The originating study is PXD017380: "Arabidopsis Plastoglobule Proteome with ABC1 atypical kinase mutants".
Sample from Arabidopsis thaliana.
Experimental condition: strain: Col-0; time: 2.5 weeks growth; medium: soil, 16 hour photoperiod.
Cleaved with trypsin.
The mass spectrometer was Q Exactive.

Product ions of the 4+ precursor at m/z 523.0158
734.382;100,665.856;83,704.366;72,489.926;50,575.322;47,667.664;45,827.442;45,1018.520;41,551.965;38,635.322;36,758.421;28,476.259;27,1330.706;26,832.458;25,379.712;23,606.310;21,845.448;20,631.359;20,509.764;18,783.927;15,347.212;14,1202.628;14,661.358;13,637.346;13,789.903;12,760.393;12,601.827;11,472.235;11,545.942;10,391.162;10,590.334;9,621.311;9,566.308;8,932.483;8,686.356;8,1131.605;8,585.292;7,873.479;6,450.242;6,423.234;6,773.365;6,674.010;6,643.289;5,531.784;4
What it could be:
1. ANSYSVHGAALGEKEVEATR | 99%
Calculated monoisotopic mass: 2088.0236 Da | Error: +5.0 ppm | Matched intensity: 72% | Neutral mass: 2088.034 Da | Residues whose order the peaks leave open: A1-N2, G12-E13, A18-R20
Interpreted peaks:
ion	m/z
y3	347.21
y4	476.26
y14 3+	489.93
y9 2+	509.76
y16 3+	551.97
y10 2+	566.31
y5	575.32
y11 2+	601.83
y17 3+	606.31
y18 3+	635.32
y12 2+	637.35
y13 2+	665.86
y6-H2O	686.36
y6	704.37
y14 2+	734.38
y15 2+	783.93
y16 2+	827.44
y7	832.46
y9	1018.52
y10	1131.61
y11	1202.63
y13	1330.71